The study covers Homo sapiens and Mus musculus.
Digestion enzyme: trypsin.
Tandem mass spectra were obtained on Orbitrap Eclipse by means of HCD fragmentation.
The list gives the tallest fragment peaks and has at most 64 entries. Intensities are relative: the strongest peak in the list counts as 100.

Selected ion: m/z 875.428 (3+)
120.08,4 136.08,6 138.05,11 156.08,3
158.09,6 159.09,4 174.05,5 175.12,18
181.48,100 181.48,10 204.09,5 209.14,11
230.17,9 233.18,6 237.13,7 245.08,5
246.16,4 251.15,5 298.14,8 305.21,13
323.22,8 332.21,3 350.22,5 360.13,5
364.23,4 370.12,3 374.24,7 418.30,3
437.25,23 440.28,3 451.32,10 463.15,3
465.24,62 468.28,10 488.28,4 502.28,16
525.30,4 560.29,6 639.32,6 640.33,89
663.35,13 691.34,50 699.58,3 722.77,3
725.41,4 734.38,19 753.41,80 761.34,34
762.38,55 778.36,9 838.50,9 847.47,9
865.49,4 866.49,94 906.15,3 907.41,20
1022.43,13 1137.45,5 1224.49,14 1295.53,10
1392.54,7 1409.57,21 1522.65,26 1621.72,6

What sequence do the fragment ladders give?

Given a precursor m/z of 875.428 and a charge of 3+, the neutral mass equals 2623.262 Da.

y ladder, read from the C-terminal end, beginning with water plus a proton (19.018):
y1 175.12: +156.10 = R
y2 246.16: +71.04 = A
y4 560.29: +314.13 = possibly Q + W (order not shown)
y? 778.36: +218.07 = possibly A + M(+15.99), or M + S (order not shown)
y? 907.41: +129.05 = E
y? 1022.43: +115.02 = D
y? 1137.45: +115.02 = D
y? 1224.49: +87.04 = S
y? 1295.53: +71.04 = A
y? 1409.57: +114.04 = N
y? 1522.65: +113.08 = L/I
y? 1621.72: +99.07 = V
What is left from the last y ion to MH+: 1002.55 = a gap (residues unknown)

The b ladder begins at 1.007 (a proton) and is read from the N-terminus:
b1 468.28: +467.27 = Y with the terminal +304.21
b2 525.30: +57.02 = G
b3 640.33: +115.03 = D
b4 753.41: +113.08 = L/I
b5 866.49: +113.08 = L/I

From b 866.49, y 1621.72 and the neutral mass: 137.07 = H

The steps fix [+304.2071]-YGDLLHVLNASDDE<218.07><314.13>AR, where a mass stands for residues that they leave open. Each L may be isoleucine.

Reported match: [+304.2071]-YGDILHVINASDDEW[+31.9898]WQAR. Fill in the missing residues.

- W[+31.9898]: calculated 218.069, observed 218.07
- WQ: calculated 314.138, observed 314.13
Peptide mass: 2623.263 Da (calculated).

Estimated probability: 85%
Peak annotations:
* 136.08 = imm Y
* 158.09 = y1-NH3
* 159.09 = imm W
* 175.12 = y1
* 209.14 = internal HV-CO
* 237.13 = internal HV
* 245.08 = internal DE
* 246.16 = y2
* 251.15 = internal LH
* 305.21 = tag ion
* 350.22 = internal LHV
* 364.23 = internal ILH
* 440.28 = a1
* 463.15 = internal DEW[+31.9898]
* 468.28 = b1
* 502.28 = b6^2
* 525.30 = b2
* 560.29 = y4
* 640.33 = b3
* 725.41 = a4
* 753.41 = b4
* 761.34 = y5-NH3
* 778.36 = y5
* 838.50 = a5
* 866.49 = b5
* 907.41 = y6
* 1022.43 = y7
* 1137.45 = y8
* 1224.49 = y9
* 1295.53 = y10
* 1392.54 = y11-NH3
* 1409.57 = y11
* 1522.65 = y12
* 1621.72 = y13